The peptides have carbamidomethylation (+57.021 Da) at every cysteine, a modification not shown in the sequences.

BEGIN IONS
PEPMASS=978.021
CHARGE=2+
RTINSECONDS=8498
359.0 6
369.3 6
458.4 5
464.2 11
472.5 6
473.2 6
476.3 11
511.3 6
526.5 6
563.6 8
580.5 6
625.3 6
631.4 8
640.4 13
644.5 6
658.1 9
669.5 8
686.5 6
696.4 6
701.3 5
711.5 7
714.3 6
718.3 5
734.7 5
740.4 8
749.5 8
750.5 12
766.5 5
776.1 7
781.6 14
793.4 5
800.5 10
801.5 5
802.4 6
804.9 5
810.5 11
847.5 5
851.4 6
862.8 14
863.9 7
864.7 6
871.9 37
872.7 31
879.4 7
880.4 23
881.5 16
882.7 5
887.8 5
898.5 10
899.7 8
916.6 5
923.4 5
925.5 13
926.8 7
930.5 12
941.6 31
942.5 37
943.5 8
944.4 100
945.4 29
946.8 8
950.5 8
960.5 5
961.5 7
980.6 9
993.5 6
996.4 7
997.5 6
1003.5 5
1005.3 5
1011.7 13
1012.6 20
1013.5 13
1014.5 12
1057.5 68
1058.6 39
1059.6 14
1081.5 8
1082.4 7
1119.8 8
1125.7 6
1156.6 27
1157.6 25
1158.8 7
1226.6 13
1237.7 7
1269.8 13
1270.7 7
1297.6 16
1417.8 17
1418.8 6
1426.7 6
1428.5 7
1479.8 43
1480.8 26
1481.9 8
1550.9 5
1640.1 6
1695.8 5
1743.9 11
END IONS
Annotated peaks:
476.3  b5
631.4  y6
701.3  y7-NH3
718.3  y7
740.4  y14^2
776.1  y15^2
810.5  y16-H2O^2
847.5  y8
880.4  b9-H2O
881.5  b9-H2O+i
898.5  b9
944.4  y9
945.4  y9+i
993.5  b10-H2O
1011.7  b10
1057.5  y10
1058.6  y10+i
1156.6  y11
1237.7  b12
1269.8  y12
1270.7  y12+i
1479.8  y14
1480.8  y14+i
1550.9  y15
1695.8  b17
Match: EGMSAPLLVLPESGGAWLK
Confidence: confident
Mods: none; Molecular formula: C89H143N21O26S; Calculated mass: 1954.0234 Da; Share of listed intensity explained: 41%; Protein: RecBCD enzyme subunit RecC (recC, P07648); Precursor neutral mass: 1954.027 Da; Order not fixed by the main ion series: E1-S4, P6-L7, G14-W17, L18-K19

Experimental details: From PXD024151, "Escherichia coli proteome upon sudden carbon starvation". Material from Escherichia coli was analysed. Experimental condition: material: cells. Proteolysis was carried out with trypsin. Measured on LTQ Orbitrap Elite (CID). Fragment m/z values are accurate only to about 0.5.